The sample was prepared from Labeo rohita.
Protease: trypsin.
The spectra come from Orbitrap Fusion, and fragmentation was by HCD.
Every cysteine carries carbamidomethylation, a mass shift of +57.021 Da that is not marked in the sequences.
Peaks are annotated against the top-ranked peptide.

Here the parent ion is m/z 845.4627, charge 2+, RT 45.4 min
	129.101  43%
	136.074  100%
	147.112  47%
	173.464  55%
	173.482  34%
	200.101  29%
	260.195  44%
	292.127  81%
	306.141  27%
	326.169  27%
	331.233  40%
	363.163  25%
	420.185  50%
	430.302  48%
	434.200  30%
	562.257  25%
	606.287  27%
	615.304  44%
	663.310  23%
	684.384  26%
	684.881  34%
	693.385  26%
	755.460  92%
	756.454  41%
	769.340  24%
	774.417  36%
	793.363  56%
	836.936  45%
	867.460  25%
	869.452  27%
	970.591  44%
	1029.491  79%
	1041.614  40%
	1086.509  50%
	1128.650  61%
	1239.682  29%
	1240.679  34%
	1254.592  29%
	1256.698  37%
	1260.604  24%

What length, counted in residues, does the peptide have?
Number of residues: 16.

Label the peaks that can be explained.
y(1)-H2O+	129.101
Y immonium	136.074
y(1)+	147.112
y(2)+	260.195
internal YQ	292.127
b(3)+	306.141
internal PLD	326.169
y(3)+	331.233
internal AYQ	363.163
internal YQQ	420.185
y(4)+	430.302
b(4)+	434.200
b(5)+	562.257
y(13)-NH3++	684.384
y(13)-NH3++ 13C	684.881
y(7)+	755.460
y(14)++	774.417
p-NH3++	836.936
y(9)+	970.591
y(10)+	1041.614
y(11)+	1128.650
y(12)-NH3+	1239.682
y(12)-NH3+ 13C	1240.679
y(12)+	1256.698
b(12)+	1260.604

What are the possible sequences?
AAYQQSASKPLDVALK
P(correct): 0.99
Not ruled out: nothing close

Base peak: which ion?
m/z 136.074 is due to Y immonium, that is, the immonium ion of tyrosine.

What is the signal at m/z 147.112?
That peak, m/z 147.112, is y(1)+: the last residue (K), charge 1+.